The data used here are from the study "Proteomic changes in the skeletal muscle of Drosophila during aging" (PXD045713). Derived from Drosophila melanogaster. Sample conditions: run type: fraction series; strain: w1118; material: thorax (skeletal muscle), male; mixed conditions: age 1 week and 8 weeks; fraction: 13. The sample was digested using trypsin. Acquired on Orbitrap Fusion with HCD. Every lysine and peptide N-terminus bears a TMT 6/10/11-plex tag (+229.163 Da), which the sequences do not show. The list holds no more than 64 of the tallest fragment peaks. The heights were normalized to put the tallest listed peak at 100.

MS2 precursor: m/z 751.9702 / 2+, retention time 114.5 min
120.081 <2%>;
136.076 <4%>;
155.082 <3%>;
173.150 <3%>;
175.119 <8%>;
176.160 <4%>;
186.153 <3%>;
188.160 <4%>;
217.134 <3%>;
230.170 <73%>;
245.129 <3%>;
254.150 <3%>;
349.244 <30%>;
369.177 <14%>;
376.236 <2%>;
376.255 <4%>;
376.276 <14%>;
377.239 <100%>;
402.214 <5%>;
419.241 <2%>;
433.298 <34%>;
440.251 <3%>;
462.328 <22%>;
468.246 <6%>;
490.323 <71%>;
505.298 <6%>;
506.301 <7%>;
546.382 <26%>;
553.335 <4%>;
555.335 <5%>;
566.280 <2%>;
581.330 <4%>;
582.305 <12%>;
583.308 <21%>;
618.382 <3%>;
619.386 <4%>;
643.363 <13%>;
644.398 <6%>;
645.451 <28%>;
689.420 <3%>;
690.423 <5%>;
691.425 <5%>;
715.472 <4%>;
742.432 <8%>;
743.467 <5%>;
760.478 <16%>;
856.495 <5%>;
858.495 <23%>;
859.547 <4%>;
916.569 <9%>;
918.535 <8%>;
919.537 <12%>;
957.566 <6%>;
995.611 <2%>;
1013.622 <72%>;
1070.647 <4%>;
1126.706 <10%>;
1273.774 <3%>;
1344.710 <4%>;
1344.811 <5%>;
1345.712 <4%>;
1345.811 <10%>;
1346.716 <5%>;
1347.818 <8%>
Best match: FLPGVDVLGK (high, 99%)
Modified residues: only the fixed ones
Explained intensity: 74%
What each peak is: 120.081 (imm. F), 155.082 (internal PG), 230.170 (intact tag), 254.150 (internal PGV), 349.244 (a1+), 369.177 (internal PGVD), 376.276 (y1+), 377.239 (b1+), 433.298 (y2+), 462.328 (a2+), 468.246 (internal PGVDV), 490.323 (b2+), 546.382 (y3+), 581.330 (internal PGVDVL), 644.398 (b4+), 645.451 (y4+), 715.472 (a5+), 743.467 (b5+), 760.478 (y5+), 858.495 (b6+), 859.547 (y6+), 916.569 (y7+), 957.566 (b7+), 995.611 (y8-H2O+), 1013.622 (y8+), 1070.647 (b8+), 1126.706 (y9+)